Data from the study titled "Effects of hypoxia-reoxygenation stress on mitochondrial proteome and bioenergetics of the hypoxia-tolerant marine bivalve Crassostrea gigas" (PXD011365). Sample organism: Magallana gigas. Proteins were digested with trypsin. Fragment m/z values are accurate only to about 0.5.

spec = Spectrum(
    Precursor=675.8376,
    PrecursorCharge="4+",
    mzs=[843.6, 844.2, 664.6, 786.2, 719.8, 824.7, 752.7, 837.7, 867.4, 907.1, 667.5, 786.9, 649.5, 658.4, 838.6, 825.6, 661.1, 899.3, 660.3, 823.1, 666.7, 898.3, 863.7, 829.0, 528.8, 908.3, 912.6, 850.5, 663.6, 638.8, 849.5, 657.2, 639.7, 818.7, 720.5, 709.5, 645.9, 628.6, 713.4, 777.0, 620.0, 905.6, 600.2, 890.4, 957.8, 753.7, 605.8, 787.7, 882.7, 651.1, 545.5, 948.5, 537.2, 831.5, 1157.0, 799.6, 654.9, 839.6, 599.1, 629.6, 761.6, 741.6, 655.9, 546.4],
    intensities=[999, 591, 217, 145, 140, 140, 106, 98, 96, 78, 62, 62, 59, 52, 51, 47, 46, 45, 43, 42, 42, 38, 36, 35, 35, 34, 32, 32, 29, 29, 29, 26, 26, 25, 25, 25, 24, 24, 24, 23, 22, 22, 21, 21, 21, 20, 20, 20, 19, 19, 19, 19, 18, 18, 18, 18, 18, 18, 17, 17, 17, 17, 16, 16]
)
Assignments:
y17+++: 719.8
y18+++ +V: 752.7
y19+++ +T: 786.2
y20+++ +D: 824.7
y21+++ +G: 843.6
y22+++ +A: 867.4
Possible identities:
  TAGDTVELVVQYRPDEYNRFEAK (confidence 0.80)
Measured neutral mass: 2699.321 Da